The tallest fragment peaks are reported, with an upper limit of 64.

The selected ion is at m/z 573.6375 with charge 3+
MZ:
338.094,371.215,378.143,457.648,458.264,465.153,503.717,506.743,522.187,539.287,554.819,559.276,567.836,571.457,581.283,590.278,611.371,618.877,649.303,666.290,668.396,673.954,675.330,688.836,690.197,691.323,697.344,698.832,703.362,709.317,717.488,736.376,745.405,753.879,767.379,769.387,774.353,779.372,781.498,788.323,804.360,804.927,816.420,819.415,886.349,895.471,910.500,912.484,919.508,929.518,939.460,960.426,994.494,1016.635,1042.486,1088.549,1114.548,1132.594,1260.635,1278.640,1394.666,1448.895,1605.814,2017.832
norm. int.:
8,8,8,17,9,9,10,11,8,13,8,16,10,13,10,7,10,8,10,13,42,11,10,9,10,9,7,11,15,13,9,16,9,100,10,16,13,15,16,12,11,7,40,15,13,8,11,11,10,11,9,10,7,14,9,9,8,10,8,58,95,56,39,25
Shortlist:
1. IVIDFDSINSRPSQK [almost certain]
Modified residues: none
Molecular formula: C75H123N21O25
Calculated mass: 1717.8999 Da
Error: -5.4 ppm
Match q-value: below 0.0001
Protein match: Deoxycytidylate deaminase (DCTD, P32321)
Residues: 162-176
Organism: Homo sapiens
Measured neutral mass: 1717.891 Da
Marked peaks:
688.836	y12-NH3^2
697.344	y12^2
703.362	b6
753.879	y13^2
816.420	y7
912.484	y8-NH3
929.518	y8
1114.548	y10-NH3
1260.635	b11
1278.640	y11
1605.814	y14

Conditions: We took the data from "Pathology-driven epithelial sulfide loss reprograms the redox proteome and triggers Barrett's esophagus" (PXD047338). In terms of species, the sample is from Homo sapiens. Biopsies lysed in HEN buffer with NBF-Cl; persulfidated proteins enriched (dimedone-based switch) or total proteome after methanol/chloroform precipitation; trypsin digestion, HLB desalting; nanoLC C18 gradient, timsTOF Pro 2 PASEF DDA; PEAKS Online. Conditions of this sample: material: esophageal biopsy. The peptides result from digestion with trypsin. The mass spectrometer was timsTOF Pro 2.